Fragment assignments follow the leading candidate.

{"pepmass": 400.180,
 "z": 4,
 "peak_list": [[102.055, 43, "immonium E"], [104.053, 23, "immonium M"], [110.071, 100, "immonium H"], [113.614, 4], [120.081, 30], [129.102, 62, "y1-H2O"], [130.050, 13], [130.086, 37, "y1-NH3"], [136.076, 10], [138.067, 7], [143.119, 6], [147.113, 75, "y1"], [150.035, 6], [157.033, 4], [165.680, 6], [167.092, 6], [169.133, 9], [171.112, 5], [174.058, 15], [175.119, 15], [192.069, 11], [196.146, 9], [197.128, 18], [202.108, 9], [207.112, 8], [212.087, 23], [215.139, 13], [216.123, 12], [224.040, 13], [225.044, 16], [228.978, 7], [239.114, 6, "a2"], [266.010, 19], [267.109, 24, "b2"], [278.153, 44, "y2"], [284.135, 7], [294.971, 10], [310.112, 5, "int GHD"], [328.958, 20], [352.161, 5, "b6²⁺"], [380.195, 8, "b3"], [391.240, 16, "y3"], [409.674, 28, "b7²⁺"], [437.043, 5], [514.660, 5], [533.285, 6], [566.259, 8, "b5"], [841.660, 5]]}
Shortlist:
1. HEIEGHDMEEIMK | 99%
Chemical formula: C66H104N18O24S2
Calculated monoisotopic mass: 1596.6912 Da
Intensity explained: 58%
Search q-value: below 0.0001
Protein match: Bacilliredoxin BrxA (brxA, P54170)
Neutral mass: 1596.691 Da

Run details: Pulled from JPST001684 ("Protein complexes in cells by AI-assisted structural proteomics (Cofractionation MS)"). Species: Bacillus subtilis subsp. subtilis str. 168. Sample details: strain: 168. The digestion used trypsin. Tandem mass spectra were obtained on Q Exactive.